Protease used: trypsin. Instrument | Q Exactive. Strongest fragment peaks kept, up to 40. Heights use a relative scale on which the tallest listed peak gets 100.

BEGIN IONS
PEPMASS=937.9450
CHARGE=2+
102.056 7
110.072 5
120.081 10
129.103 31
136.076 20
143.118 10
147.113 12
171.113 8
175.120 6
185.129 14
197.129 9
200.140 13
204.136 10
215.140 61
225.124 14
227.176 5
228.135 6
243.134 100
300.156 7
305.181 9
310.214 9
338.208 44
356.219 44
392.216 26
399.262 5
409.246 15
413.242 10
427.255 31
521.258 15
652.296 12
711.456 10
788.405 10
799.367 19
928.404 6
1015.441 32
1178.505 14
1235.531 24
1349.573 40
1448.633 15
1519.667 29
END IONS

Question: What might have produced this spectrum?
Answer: ELIAVNGYSEFMESTGK
Probability correct: 0.99

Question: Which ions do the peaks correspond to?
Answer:
147.113,y1
204.136,y2
305.181,y3
392.216,y4
521.258,y5
652.296,y6
799.367,y7
928.404,y8
1015.441,y9
1178.505,y10
1235.531,y11
1349.573,y12
1448.633,y13
1519.667,y14
243.134,b2
356.219,b3
427.255,b4
129.103,y1-H2O
225.124,b2-H2O
338.208,b3-H2O
409.246,b4-H2O
102.056,a1
215.140,a2
399.262,a4
143.118,int AV-CO
171.113,int AV
185.129,int IA
227.176,int LI
120.081,imm(F)
136.076,imm(Y)

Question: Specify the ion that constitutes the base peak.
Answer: It is b2 at m/z 243.134: the first 2 residues (EL), charge 1+.

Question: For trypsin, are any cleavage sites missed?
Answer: Zero missed sites.

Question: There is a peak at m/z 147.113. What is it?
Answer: That peak, m/z 147.113, is y1: the last residue (K), charge 1+.